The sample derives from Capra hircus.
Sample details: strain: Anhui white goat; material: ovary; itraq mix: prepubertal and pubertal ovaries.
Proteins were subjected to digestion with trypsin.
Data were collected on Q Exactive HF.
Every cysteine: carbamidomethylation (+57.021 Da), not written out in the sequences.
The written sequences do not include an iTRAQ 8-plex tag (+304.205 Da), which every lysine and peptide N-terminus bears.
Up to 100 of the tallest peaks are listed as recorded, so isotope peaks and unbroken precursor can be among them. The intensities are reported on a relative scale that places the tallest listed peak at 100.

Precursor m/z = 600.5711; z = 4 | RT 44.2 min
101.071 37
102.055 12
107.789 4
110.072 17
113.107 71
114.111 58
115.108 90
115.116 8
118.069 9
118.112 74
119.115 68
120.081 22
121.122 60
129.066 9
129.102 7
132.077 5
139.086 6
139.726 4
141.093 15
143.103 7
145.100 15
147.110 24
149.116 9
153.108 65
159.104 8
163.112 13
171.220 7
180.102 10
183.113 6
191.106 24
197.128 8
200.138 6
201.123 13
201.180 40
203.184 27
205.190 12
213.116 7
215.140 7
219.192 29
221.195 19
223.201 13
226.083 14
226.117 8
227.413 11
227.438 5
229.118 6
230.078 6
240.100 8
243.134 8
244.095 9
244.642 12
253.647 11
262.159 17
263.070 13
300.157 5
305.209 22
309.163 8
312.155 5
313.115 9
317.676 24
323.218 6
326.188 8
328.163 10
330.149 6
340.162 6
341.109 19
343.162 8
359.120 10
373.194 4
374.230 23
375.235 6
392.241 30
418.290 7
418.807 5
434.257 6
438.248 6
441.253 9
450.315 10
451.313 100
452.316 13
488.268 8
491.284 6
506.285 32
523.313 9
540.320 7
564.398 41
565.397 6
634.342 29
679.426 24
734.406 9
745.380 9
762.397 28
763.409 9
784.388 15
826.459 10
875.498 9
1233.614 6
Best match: SNQQLENDLNLM(+15.99)DIK
Assignment confidence: 99%
Modifications: oxidation on M12; Formula: C87[13C]14H171N27[15N]2O35S; Theoretical neutral mass: 2398.2623 Da; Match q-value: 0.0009; Order not fixed by the main ion series: L5-L11
Peak assignments:
101.071	immonium Q
102.055	immonium E
113.107	reporter ion
114.111	reporter ion
115.108	reporter ion
115.116	reporter ion
118.112	reporter ion
119.115	reporter ion
121.122	reporter ion
305.209	intact tag
341.109	int. END-18
359.120	int. END
392.241	b1
451.313	y1
452.316	y1+i
488.268	b2-18
506.285	b2
564.398	y2
565.397	y2+i
634.342	b3
679.426	y3
734.406	a4
745.380	b4-17
762.397	b4
826.459	y4